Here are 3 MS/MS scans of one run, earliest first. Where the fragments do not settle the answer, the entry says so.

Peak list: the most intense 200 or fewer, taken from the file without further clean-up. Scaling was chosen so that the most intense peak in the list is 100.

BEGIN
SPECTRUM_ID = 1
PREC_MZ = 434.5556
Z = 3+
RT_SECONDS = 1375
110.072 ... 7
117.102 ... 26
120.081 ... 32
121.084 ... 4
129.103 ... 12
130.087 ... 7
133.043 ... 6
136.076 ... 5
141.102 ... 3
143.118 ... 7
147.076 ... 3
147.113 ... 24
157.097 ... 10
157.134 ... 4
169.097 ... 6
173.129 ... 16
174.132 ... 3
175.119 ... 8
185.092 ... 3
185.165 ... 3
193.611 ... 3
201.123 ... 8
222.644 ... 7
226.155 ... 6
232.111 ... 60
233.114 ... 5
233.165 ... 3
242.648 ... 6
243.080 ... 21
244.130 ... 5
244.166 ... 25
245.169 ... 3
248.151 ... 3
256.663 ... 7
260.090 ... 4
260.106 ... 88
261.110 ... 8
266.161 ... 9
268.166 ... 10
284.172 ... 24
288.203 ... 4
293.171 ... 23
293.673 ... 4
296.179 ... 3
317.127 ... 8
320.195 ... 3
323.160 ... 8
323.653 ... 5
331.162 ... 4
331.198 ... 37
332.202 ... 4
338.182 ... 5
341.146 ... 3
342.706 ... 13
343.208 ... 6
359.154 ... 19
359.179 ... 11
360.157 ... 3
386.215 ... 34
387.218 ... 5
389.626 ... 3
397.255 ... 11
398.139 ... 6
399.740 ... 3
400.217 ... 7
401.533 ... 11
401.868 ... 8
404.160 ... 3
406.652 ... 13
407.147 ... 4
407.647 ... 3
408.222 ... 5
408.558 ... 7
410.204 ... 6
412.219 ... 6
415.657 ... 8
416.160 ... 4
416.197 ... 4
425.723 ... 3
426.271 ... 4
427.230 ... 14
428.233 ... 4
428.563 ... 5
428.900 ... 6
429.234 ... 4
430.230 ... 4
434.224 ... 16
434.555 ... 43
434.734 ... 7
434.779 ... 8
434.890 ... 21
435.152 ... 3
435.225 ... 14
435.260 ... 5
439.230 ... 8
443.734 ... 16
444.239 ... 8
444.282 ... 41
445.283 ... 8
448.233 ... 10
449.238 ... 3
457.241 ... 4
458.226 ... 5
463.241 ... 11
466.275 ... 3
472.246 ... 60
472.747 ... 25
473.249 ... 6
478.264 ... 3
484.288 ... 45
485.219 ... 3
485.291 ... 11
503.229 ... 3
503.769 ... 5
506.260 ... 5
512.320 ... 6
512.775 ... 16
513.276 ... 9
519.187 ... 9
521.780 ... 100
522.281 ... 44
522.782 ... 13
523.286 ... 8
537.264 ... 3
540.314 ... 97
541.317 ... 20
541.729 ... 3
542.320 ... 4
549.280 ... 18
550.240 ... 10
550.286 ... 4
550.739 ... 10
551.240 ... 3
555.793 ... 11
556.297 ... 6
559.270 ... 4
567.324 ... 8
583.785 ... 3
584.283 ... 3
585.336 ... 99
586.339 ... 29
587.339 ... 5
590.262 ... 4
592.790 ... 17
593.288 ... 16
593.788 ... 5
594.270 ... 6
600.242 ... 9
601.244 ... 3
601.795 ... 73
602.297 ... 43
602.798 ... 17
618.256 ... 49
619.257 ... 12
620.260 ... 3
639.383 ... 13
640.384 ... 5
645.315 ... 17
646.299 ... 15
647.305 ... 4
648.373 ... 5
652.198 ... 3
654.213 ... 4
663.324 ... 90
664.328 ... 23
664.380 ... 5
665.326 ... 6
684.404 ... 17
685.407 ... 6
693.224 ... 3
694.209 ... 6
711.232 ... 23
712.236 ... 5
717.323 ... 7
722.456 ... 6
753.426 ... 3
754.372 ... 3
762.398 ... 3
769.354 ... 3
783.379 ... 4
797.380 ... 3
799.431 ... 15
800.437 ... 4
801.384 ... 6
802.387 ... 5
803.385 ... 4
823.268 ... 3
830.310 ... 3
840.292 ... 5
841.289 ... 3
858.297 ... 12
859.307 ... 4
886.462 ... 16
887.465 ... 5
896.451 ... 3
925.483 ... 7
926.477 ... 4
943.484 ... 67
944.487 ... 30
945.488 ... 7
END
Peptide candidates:
1. VC(+57.02)VGSDVTSIHK: 0.99
Error: +0.3 ppm | Matched intensity: 58%
Peak labels:
| m/z | ion |
|---|---|
| 521.780 | y10 2+ |
| 585.336 | y5 |
| 260.106 | b2 |
| 601.795 | y11 2+ |
| 943.484 | y9 |
| 232.111 | a2 |
| 472.246 | y9 2+ |
| 618.256 | b6 |
| 484.288 | y4 |
| 522.281 | y10 2+ isotope |
| 602.297 | y11 2+ isotope |
| 434.555 | precursor 3+ |
| 944.487 | y9 isotope |
| 586.339 | y5 isotope |
| 472.747 | y9 2+ isotope |
| 284.172 | y2 |
| 147.113 | y1 |
| 293.171 | y5 2+ |
| 434.890 | precursor 3+ isotope |
| 359.154 | int VGSD |
| 602.798 | y11 2+ 2nd isotope |
| 592.790 | y11-H2O 2+ |
| 684.404 | y6 |
| 886.462 | y8 |
| 443.734 | y8 2+ |
| 173.129 | int VT-CO |
| 512.775 | y10-H2O 2+ |
| 593.288 | y11-H2O 2+ isotope |
| 799.431 | y7 |
| 435.225 | precursor 3+ 2nd isotope |
| 522.782 | y10 2+ 2nd isotope |
| 342.706 | y6 2+ |
| 619.257 | b6 isotope |
| 129.103 | y1-H2O |
| 359.179 | b3 |
| 463.241 | y9-H2O 2+ |
| 485.291 | y4 isotope |
| 401.533 | y11 3+ |
| 397.255 | y3 |
| 157.097 | int VG |
| 513.276 | y10-H2O 2+ isotope |
| 266.161 | y2-H2O |
| 600.242 | b6-H2O |
| 317.127 | int C(+57.02)VG |
| 444.239 | y8 2+ isotope |
| 401.868 | y11 3+ isotope |
| 439.230 | int TSIH |
| 523.286 | y10 2+ 3rd isotope |
| 261.110 | b2 isotope |
| 201.123 | int VT |
| 567.324 | y5-H2O |
| 717.323 | b7 |
| 110.072 | Imm-H |
| 130.087 | y1-NH3 |
| 945.488 | y9 2nd isotope |
| 400.217 | y7 2+ |
| 925.483 | y9-H2O |
| 685.407 | y6 isotope |
| 343.208 | y6 2+ isotope |
| 242.648 | y4 2+ |
| 133.043 | Imm-C(cam) |
| 473.249 | y9 2+ 2nd isotope |
| 233.114 | a2 isotope |
| 593.788 | y11-H2O 2+ 2nd isotope |
| 587.339 | y5 2nd isotope |
| 887.465 | y8 isotope |
| 338.182 | int SIH |
| 244.130 | int VGS |
| 590.262 | a6 |
| 260.090 | int GSD |
| 293.673 | y5 2+ isotope |
| 416.197 | b4 |
| 800.437 | y7 isotope |
| 620.260 | b6 2nd isotope |
| 485.219 | b5-H2O |
| 466.275 | y4-H2O |
| 404.160 | int C(+57.02)VGS |
| 360.157 | int VGSD isotope |
| 503.229 | b5 |
| 601.244 | b6-H2O isotope |
| 174.132 | int VT-CO isotope |
Apparently also in the isolation window: NDHDGDGFISPK/3 at m/z 434.53, with y2 244.166, y3 331.198, y4 444.282, y6 648.373, b6 654.213, b7 711.232, b8 858.297

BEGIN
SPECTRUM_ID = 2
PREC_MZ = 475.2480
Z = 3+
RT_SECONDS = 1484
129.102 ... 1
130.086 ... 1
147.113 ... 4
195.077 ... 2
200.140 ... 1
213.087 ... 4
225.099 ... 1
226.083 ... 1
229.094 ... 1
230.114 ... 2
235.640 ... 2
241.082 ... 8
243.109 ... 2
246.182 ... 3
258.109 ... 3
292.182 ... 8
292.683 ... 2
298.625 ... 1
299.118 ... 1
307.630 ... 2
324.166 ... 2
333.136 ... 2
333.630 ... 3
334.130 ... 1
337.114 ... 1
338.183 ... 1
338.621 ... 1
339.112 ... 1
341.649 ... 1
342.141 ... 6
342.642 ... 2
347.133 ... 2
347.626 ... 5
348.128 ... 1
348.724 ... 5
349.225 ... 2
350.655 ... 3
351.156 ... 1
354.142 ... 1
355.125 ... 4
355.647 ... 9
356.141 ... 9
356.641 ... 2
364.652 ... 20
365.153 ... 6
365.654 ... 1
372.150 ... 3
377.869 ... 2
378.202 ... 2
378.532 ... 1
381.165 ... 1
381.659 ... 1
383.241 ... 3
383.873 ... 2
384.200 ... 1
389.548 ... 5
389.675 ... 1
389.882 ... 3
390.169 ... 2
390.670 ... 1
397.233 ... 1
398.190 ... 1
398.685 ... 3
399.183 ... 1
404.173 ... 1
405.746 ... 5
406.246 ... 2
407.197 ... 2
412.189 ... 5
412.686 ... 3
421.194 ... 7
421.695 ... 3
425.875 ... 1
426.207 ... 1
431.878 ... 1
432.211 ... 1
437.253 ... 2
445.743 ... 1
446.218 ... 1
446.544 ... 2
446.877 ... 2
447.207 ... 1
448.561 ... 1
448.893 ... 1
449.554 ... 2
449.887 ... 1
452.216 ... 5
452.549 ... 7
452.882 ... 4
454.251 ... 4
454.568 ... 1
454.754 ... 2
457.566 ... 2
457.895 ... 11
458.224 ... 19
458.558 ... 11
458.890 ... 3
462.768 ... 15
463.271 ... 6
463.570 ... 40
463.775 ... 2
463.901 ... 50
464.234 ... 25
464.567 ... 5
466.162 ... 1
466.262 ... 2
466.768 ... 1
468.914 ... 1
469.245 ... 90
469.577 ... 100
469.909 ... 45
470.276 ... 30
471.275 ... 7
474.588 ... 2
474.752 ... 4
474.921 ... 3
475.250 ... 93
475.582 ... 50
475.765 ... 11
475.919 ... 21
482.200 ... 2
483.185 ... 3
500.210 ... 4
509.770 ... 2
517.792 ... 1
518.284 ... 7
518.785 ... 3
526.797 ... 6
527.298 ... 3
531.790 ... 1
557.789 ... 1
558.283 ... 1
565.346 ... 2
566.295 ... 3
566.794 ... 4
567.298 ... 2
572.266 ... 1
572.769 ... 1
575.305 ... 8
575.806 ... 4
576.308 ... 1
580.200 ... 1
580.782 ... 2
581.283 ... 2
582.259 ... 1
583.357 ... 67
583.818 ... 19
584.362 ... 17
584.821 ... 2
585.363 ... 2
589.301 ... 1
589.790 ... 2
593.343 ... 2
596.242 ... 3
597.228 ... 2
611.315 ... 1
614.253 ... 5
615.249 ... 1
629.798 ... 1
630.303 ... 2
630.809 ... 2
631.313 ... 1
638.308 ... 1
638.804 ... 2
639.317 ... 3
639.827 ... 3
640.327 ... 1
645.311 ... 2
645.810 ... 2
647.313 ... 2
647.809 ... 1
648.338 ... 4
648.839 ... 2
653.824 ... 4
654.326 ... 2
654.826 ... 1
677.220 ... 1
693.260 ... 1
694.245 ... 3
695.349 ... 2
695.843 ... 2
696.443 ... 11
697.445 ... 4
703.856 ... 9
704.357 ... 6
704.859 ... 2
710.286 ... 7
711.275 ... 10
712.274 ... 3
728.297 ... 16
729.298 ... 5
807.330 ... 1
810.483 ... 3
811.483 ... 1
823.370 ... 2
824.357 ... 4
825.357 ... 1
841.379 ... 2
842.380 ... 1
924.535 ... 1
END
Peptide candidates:
1. QENQNNLLSHVK: 0.99
Error: +0.4 ppm | Matched intensity: 65%
Peak labels:
| m/z | ion |
|---|---|
| 469.577 | precursor-NH3 3+ |
| 475.250 | precursor 3+ |
| 469.245 | precursor-H2O 3+ |
| 583.357 | y5 |
| 475.582 | precursor 3+ isotope |
| 469.909 | precursor-NH3 3+ isotope |
| 470.276 | y4 |
| 475.919 | precursor 3+ 2nd isotope |
| 583.818 | y10 2+ |
| 584.362 | y5 isotope |
| 728.297 | b6 |
| 462.768 | y8 2+ |
| 696.443 | y6 |
| 711.275 | b6-NH3 |
| 241.082 | b2-NH3 |
| 575.305 | y10-NH3 2+ |
| 292.182 | y5 2+ |
| 710.286 | b6-H2O |
| 518.284 | y9-NH3 2+ |
| 471.275 | y4 isotope |
| 463.271 | y8 2+ isotope |
| 526.797 | y9 2+ |
| 729.298 | b6 isotope |
| 405.746 | y7 2+ |
| 348.724 | y6 2+ |
| 389.548 | y10 3+ |
| 614.253 | b5 |
| 355.125 | b3-NH3 |
| 454.251 | y8-NH3 2+ |
| 500.210 | b4 |
| 648.338 | y11 2+ |
| 575.806 | y10-NH3 2+ isotope |
| 824.357 | b7-NH3 |
| 697.445 | y6 isotope |
| 147.113 | y1 |
| 518.785 | y9-NH3 2+ isotope |
| 372.150 | b3 |
| 810.483 | y7 |
| 483.185 | b4-NH3 |
| 246.182 | y2 |
| 258.109 | b2 |
| 639.827 | y11-NH3 2+ |
| 527.298 | y9 2+ isotope |
| 389.882 | y10 3+ isotope |
| 383.241 | y3 |
| 712.274 | b6-NH3 isotope |
| 639.317 | b11 2+ |
| 596.242 | b5-H2O |
| 437.253 | int LSHV |
| 580.782 | b10-H2O 2+ |
| 648.839 | y11 2+ isotope |
| 585.363 | y5 2nd isotope |
| 482.200 | b4-H2O |
| 235.640 | y4 2+ |
| 841.379 | b7 |
| 565.346 | y5-H2O |
| 597.228 | b5-NH3 |
| 581.283 | b10-H2O 2+ isotope |
| 406.246 | y7 2+ isotope |
| 292.683 | y5 2+ isotope |
| 243.109 | int NQ |
| 230.114 | a2 |
| 324.166 | int SHV |
| 454.754 | y8-NH3 2+ isotope |
| 463.775 | y8 2+ 2nd isotope |
| 823.370 | b7-H2O |
| 349.225 | y6 2+ isotope |
| 825.357 | b7-NH3 isotope |
| 517.792 | y9-H2O 2+ |
| 338.183 | int LSH |
| 576.308 | y10-NH3 2+ 2nd isotope |
| 811.483 | y7 isotope |
| 129.102 | y1-H2O |
| 130.086 | y1-NH3 |
| 229.094 | int NN |
| 397.233 | y7-NH3 2+ |
| 354.142 | b3-H2O |
| 640.327 | y11-NH3 2+ isotope |
| 225.099 | int SH |
| 842.380 | b7 isotope |
| 924.535 | y8 |

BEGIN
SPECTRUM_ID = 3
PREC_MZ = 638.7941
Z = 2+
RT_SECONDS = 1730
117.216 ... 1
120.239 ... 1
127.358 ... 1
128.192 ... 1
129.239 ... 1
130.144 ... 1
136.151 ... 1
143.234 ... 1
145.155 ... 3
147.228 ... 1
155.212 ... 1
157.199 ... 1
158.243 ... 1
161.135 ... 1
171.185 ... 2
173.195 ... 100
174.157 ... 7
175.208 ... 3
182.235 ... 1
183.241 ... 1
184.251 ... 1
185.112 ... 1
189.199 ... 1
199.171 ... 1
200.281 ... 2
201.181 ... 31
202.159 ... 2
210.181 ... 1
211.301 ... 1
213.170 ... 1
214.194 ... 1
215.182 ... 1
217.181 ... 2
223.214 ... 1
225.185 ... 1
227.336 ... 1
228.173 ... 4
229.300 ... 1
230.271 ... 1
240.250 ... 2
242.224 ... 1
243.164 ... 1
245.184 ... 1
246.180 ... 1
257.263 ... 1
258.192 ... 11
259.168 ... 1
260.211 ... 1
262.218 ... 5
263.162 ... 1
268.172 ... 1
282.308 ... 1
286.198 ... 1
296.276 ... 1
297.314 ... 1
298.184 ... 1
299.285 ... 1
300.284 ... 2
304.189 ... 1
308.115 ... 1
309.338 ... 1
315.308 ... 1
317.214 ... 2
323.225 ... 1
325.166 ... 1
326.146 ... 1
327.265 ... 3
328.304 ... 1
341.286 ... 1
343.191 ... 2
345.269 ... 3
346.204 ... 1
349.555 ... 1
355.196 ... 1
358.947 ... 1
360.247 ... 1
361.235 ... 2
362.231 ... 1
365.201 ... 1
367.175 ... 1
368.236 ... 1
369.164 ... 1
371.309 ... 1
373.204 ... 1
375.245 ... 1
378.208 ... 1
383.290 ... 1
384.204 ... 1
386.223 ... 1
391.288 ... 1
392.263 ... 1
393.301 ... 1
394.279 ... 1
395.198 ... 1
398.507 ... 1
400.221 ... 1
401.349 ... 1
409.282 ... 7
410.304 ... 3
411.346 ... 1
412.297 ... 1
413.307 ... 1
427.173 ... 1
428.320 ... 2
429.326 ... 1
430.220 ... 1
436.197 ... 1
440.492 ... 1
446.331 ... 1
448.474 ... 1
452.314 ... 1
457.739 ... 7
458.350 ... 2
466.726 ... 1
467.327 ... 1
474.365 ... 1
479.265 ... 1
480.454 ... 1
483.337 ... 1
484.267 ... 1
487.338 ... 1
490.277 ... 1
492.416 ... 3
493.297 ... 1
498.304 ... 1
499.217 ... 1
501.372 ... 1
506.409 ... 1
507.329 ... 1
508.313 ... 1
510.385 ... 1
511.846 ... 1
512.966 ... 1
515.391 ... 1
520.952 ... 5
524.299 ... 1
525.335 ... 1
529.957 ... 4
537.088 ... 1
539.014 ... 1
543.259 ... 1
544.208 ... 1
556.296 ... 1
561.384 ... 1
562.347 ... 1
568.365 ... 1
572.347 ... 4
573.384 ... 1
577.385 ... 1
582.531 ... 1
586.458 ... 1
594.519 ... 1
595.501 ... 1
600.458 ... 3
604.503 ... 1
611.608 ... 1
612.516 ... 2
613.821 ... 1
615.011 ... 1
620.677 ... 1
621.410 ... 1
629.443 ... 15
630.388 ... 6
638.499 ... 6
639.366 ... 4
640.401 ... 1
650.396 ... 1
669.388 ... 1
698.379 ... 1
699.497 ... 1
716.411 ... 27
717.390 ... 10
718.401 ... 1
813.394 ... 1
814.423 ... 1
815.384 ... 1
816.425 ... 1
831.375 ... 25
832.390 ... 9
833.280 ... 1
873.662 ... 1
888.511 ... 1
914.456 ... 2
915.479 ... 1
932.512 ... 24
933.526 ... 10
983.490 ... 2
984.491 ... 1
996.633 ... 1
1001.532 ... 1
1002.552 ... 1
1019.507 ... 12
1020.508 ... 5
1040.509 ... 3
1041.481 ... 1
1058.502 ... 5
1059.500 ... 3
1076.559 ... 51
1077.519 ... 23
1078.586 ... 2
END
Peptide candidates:
1. SLGSTDSGYFSR: 0.60
2. none of these: 0.40
Peak labels:
| m/z | ion |
|---|---|
| 831.375 | y7 |

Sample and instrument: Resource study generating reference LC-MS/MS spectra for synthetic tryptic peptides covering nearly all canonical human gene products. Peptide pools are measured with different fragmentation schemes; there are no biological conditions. Sample conditions: run type: standard. Fragmentation = HCD. Material: synthetic peptides.